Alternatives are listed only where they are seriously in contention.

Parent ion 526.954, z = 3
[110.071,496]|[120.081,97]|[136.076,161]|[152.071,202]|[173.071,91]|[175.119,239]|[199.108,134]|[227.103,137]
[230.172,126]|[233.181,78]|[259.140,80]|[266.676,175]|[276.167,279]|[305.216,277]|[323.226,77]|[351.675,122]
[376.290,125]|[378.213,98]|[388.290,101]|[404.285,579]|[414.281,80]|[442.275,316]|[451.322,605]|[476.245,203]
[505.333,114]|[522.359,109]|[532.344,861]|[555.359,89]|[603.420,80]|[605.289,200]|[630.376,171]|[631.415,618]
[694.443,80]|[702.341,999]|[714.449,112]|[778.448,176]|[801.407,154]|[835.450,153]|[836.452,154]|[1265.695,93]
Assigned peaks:
175.119: y1 +R
276.167: y2 +T
476.245: y4 +AE
605.289: y5 +E
702.341: y6 +P
351.675: y6(2+)
801.407: y7 +V
404.285: b1 +(tmtpro)-V
532.344: b2 +Q
631.415: b3 +V
778.448: b4 +M(ox)
259.140: y2-NH3
714.449: b4-CH4SO
376.290: a1
603.420: a3
199.108: int PE-CO
227.103: int PE
305.216: intact tag
Proposed peptide: (tmtpro)-VQVM(ox)VPEAETR
Assignment confidence: confident
PTMs: a TMTpro tag on the N-terminus and oxidation on M4
Molecular formula: C61[13C]7H116N16[15N]2O22S
Explained intensity: 59%
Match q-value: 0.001
Order not fixed by the main ion series: A8-E9

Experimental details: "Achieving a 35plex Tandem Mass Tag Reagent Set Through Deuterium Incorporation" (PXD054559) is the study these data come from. Species: Homo sapiens. Experimental condition: material: cells. The peptides come from proteins digested with trypsin. Fragmentation = HCD.